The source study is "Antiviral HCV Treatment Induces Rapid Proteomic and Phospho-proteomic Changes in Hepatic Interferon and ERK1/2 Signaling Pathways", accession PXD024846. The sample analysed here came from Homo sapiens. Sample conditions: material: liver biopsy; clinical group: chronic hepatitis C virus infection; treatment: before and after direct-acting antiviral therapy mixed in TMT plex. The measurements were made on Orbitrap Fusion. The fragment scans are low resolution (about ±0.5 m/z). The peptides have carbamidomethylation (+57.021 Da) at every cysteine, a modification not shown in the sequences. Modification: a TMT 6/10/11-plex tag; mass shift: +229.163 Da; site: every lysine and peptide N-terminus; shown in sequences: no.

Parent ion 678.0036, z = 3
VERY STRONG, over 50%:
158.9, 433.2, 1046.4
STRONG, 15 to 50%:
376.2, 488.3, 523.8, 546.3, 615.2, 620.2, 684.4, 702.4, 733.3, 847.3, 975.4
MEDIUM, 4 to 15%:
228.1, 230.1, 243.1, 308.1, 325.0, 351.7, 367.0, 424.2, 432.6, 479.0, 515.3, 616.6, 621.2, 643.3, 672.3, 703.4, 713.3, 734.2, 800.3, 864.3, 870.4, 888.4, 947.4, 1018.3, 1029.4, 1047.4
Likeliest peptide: CTELNQAWSS(ph)LGK, probability 98%
Modifications: phosphorylation on S10 | Mass error: -0.6 ppm | Matched intensity: 81% | Organism: Homo sapiens | Measured neutral mass: 2030.989 Da | Order taken from the database: C1-E3
Peak labels: 158.9: W immonium; 308.1: y4-98^2; 351.7: y5-98^2; 376.2: y1; 424.2: b5^2; 433.2: y2; 488.3: b6^2; 523.8: b7^2; 546.3: y3; 615.2: y4-98; 616.6: b8^2; 620.2: b3; 621.2: b3 13C; 702.4: y5-98; 703.4: y5-98 13C; 713.3: y4; 733.3: b4; 734.2: b4 13C; 847.3: b5; 888.4: y6-98; 975.4: b6; 1029.4: b7-17; 1046.4: b7; 1047.4: b7 13C